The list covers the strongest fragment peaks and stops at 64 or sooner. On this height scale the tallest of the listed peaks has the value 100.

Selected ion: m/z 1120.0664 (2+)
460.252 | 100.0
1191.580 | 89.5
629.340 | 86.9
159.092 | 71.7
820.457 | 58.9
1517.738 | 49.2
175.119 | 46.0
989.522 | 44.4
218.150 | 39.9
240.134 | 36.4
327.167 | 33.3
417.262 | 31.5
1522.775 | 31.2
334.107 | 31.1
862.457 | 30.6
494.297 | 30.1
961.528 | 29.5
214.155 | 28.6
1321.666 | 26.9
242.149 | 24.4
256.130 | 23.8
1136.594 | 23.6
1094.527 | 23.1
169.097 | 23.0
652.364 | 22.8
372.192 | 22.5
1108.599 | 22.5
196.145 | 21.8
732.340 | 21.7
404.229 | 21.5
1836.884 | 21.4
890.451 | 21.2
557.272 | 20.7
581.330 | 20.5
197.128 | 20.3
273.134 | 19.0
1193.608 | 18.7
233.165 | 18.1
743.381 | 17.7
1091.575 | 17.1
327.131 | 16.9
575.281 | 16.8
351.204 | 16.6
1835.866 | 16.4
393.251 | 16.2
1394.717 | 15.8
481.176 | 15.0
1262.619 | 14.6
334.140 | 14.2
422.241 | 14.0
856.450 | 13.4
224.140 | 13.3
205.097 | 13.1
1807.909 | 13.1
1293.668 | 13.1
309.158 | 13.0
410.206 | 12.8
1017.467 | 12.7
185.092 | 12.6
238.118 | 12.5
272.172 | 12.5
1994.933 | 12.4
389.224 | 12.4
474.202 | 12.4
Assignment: IFRPDNFVFGQTGAGNNWAK
Confidence in the match: secure, 99%
Lower-ranked matches: none
Mods: none | Molecular formula: C103H147N29O28 | Explained intensity: 34% | Backbone bonds with an ion: 10 of 19 | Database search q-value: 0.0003 | Precursor neutral mass: 2238.118 Da | Termini: one end was not made by the enzyme
Fragment matches:
629.34 → b5
159.09 → imm(W)
989.52 → b8
218.15 → y2
417.26 → b3
862.46 → a7
961.53 → a8
1321.67 → b11
1136.59 → b9
1108.60 → a9
404.23 → y3
1836.88 → b17 isotope
890.45 → b7
1193.61 → b10
233.17 → a2
743.38 → b6
327.13 → int(PDN)
1835.87 → b17
1293.67 → a11

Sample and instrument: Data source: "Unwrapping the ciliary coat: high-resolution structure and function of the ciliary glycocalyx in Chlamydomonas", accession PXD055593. The origin of the sample is Chlamydomonas reinhardtii. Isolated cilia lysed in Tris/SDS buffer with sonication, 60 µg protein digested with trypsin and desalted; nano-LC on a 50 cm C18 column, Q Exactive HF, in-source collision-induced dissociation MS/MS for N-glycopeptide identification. The peptides result from digestion with trypsin. The peptide ions were fragmented by HCD; the mass spectrometer was Q Exactive HF.